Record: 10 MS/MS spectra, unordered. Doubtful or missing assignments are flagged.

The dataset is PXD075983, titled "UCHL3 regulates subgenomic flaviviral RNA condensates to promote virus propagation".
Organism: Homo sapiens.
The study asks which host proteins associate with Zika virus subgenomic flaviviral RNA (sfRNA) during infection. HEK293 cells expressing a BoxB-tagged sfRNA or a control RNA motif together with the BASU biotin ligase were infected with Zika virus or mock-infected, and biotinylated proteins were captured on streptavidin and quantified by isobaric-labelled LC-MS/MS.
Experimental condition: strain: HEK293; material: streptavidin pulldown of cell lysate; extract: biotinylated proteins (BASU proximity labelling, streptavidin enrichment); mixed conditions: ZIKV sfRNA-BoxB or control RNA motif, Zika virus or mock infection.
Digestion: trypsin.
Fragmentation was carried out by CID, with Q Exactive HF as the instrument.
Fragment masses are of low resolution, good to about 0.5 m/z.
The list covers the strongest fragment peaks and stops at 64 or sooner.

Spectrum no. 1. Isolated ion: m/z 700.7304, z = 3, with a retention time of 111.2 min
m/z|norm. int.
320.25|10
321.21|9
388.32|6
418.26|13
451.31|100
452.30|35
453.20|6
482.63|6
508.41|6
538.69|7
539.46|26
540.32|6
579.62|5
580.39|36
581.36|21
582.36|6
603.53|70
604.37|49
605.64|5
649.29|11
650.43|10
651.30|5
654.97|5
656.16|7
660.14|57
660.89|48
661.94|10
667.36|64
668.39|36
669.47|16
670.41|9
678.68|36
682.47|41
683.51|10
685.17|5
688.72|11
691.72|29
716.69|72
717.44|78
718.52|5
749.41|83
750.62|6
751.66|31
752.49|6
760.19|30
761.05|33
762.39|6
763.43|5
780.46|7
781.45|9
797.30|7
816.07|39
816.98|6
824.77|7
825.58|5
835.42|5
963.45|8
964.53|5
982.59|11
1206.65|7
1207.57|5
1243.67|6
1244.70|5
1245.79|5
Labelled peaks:
mz,ion
418.26,b1
451.31,y1
452.30,y1 13C
580.39,y2
603.53,b7++
649.29,y3-H2O
660.89,b8++
667.36,y3
668.39,y3 13C
717.44,b9++
761.05,b10++
762.39,y4-H2O
780.46,y4
Match: [TMTpro]-LLARM[Oxidation]WNDLSEK[TMTpro] [very likely, 90%]

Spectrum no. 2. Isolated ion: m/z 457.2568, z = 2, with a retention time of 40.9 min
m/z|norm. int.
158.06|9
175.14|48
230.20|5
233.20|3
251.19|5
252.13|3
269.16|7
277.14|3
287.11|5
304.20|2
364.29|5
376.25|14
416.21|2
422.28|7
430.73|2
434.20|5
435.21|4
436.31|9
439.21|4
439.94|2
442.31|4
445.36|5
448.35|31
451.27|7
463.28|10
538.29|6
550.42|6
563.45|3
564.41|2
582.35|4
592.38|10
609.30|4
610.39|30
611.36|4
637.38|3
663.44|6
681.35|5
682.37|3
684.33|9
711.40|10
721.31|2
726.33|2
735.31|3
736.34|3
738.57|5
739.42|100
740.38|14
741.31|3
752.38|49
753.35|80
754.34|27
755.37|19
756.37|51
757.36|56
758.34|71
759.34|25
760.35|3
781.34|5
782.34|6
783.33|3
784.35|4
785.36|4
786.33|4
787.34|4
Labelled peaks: none made
Match: no confident match

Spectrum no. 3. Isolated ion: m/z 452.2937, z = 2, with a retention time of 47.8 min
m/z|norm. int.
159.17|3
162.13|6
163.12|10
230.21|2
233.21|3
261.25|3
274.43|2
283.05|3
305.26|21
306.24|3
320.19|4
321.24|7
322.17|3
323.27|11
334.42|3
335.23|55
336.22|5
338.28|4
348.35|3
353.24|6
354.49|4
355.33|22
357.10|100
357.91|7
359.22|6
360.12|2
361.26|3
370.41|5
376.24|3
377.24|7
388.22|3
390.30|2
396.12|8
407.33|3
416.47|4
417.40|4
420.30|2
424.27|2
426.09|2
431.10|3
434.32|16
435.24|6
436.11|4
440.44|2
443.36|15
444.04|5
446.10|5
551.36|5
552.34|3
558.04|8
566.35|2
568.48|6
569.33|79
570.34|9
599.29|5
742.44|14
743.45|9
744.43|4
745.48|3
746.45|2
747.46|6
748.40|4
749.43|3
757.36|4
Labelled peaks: none made
Match: no reliable match

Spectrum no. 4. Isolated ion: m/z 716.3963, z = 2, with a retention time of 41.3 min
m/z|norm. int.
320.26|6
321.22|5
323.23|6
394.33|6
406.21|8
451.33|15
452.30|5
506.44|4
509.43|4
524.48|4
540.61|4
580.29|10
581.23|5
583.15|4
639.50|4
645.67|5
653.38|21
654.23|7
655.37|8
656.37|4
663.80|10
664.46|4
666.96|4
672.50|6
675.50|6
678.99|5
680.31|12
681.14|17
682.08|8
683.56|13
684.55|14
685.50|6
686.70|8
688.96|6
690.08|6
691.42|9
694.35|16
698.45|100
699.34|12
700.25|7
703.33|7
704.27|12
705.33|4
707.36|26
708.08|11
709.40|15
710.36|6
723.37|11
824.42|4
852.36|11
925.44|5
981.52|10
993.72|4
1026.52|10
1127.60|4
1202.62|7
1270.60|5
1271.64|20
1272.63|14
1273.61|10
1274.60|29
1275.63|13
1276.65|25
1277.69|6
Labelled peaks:
mz,ion
406.21,b1
451.33,y1
452.30,y1 13C
580.29,y2 or a3
691.42,y3-H2O
707.36,p-H2O++
709.40,y3
710.36,y3 13C
723.37,b4
852.36,b5
925.44,y5
981.52,b6
1026.52,y6
Match: [TMTpro]-TTTDEEK[TMTpro] [very likely, 95%]

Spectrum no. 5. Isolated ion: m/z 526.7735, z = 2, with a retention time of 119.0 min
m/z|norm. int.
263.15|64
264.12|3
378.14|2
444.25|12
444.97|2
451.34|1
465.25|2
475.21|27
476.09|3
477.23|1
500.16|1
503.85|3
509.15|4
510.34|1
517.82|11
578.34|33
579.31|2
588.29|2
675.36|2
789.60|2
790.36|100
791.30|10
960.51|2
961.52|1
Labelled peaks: none made
Match: no confident match

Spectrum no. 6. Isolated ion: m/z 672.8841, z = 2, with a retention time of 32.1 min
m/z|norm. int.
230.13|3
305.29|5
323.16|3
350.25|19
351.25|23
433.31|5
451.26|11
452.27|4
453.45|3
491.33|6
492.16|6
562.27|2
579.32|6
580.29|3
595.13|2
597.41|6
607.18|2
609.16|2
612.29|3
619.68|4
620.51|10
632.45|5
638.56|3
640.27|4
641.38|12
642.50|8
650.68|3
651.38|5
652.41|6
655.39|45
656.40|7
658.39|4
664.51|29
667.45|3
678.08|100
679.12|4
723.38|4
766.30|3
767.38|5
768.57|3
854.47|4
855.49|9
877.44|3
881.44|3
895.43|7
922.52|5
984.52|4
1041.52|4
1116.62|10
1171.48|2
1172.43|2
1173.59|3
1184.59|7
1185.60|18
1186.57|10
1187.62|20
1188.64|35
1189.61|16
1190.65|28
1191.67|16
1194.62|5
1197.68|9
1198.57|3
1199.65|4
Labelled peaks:
mz,ion
433.31,y1-H2O
451.26,y1
452.27,y1 13C
491.33,b2
562.27,y2-NH3
579.32,y2
651.38,a4
766.30,b5
767.38,y4
854.47,y5
877.44,b6-NH3
Match: [TMTpro]-GESTSQK[TMTpro] [very likely, 85%]

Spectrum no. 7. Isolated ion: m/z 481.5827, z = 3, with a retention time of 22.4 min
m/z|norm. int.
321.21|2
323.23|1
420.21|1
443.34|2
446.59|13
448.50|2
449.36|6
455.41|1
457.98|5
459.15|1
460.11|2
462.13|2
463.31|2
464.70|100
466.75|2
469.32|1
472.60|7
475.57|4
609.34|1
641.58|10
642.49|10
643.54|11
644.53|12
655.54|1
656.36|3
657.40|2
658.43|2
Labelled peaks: none made
Match: unassigned

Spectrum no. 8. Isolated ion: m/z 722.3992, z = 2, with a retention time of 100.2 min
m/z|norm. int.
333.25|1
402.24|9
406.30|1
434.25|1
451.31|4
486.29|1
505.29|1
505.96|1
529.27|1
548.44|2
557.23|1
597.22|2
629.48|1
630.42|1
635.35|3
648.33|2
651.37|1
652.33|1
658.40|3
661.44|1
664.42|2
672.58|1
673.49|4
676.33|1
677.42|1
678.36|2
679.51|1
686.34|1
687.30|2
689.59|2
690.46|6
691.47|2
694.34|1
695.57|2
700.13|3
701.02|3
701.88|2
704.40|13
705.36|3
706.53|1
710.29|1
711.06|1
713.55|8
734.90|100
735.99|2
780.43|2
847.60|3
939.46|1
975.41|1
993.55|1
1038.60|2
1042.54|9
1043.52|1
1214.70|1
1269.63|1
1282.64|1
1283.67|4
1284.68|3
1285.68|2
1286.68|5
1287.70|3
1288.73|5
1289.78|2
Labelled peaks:
mz,ion
402.24,y3
713.55,p-H2O++
1038.60,y8
1042.54,b6
1043.52,b6 13C
Match: [TMTpro]-TVFQFDVQR [likely, 75%]

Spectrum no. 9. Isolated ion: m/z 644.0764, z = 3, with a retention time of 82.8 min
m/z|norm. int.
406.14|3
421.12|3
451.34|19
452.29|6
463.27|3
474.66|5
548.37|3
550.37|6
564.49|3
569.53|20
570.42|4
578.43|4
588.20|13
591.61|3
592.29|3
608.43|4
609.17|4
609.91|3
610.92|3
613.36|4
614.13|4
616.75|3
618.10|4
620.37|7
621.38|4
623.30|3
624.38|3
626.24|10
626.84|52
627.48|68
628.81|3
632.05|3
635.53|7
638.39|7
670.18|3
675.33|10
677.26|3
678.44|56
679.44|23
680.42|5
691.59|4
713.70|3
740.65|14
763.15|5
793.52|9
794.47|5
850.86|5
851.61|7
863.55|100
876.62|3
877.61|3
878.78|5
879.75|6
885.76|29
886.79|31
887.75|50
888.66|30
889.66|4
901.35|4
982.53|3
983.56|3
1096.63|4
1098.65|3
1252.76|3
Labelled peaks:
mz,ion
406.14,b1
451.34,y1
452.29,y1 13C
550.37,y2
569.53,b5++
592.29,b3
613.36,y6++
626.84,b6++
670.18,y7++
678.44,y4
679.44,y4 13C
713.70,y8++
740.65,b9++
763.15,y9++
793.52,y5
794.47,y5 13C
1252.76,b6
Match: [TMTpro]-TVSLK[TMTpro]DGAVK[TMTpro] [near certain, 99%]

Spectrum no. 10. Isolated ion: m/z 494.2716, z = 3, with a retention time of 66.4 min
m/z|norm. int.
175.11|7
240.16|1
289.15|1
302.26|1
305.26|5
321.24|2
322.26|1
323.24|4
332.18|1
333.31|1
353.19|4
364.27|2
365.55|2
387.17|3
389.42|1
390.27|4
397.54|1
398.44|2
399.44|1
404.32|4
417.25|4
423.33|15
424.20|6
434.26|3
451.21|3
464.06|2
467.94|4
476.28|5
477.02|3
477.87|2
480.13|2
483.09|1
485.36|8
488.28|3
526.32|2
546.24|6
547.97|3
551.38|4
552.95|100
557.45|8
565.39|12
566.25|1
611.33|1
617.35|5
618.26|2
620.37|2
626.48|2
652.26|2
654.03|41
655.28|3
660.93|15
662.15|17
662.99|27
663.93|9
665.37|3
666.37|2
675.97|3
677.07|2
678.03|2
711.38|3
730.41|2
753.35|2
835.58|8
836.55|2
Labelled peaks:
mz,ion
175.11,y1
387.17,y3
404.32,b1
547.97,b6++
551.38,b2
654.03,b8++
711.38,b3
Match: [TMTpro]-VFC[Carbamidomethyl]VQRPDR [long shot, 35%]